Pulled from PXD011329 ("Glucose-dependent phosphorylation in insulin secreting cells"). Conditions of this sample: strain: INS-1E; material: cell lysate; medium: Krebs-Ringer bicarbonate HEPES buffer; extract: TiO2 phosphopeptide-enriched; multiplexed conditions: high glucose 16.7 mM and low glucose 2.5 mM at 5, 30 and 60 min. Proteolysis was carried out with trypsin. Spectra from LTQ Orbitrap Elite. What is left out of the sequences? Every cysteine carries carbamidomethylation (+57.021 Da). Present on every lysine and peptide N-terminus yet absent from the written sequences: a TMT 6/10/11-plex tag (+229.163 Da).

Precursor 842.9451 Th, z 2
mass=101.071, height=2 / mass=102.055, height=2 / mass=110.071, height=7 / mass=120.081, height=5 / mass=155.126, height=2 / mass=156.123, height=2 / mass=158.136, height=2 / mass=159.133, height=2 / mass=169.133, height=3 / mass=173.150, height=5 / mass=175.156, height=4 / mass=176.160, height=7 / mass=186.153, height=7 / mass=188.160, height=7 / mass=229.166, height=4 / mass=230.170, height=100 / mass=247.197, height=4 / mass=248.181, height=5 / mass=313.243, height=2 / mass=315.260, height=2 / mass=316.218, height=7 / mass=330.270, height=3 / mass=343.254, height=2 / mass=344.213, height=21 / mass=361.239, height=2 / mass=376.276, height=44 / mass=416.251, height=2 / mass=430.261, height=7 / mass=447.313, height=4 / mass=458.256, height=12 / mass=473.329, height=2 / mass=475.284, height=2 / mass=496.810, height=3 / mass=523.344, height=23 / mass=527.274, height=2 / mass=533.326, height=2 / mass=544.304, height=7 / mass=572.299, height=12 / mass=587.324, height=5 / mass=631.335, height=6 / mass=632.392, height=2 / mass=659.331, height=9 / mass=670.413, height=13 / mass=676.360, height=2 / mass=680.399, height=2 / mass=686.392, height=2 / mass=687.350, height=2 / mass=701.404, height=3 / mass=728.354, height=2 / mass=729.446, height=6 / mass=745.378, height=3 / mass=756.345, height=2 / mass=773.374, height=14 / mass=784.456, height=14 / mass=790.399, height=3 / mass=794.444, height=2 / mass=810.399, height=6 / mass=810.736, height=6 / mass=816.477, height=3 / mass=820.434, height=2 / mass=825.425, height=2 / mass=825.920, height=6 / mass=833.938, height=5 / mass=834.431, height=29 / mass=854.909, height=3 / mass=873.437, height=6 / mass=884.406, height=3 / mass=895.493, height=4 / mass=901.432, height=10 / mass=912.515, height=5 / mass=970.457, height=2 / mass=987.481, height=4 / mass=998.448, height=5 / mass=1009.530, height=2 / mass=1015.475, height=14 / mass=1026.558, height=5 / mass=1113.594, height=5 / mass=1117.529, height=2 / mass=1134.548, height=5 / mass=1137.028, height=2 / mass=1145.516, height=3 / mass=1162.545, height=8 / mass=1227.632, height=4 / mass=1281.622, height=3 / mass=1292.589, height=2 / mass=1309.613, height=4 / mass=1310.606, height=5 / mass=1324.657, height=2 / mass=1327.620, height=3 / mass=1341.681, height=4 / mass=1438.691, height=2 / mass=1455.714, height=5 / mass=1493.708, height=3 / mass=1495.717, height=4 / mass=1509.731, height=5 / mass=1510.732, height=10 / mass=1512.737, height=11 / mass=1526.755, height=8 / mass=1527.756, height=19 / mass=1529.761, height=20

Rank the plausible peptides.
{"NNNSNQNFFK": "99%"}

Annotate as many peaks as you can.
376.28 [y1]; 523.34 [y2]; 670.41 [y3]; 784.46 [y4]; 912.52 [y5]; 1026.56 [y6]; 1113.59 [y7]; 1227.63 [y8]; 1341.68 [y9]; 344.21 [b1]; 458.26 [b2]; 572.30 [b3]; 659.33 [b4]; 773.37 [b5]; 901.43 [b6]; 1015.48 [b7]; 1162.55 [b8]; 1309.61 [b9]; 895.49 [y5-NH3]; 1009.53 [y6-NH3]; 1324.66 [y9-NH3]; 756.35 [b5-NH3]; 884.41 [b6-NH3]; 998.45 [b7-NH3]; 1145.52 [b8-NH3]; 1292.59 [b9-NH3]; 316.22 [a1]; 430.26 [a2]; 544.30 [a3]; 631.34 [a4]; 745.38 [a5]; 873.44 [a6]; 987.48 [a7]; 1134.55 [a8]; 1281.62 [a9]; 833.94 [prec-H2O++]; 834.43 [prec-NH3++]; 101.07 [Imm-Q]; 120.08 [Imm-F]; 230.17 [intact tag]; 1310.61 [b9 iso1]

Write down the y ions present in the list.
y1, y2, y3, y4, y5, y6, y7, y8 and y9.

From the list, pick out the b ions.
b1, b2, b3, b4, b5, b6, b7, b8 and b9.

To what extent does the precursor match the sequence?
m/z (calc) = 842.9440; error = +1.3 ppm.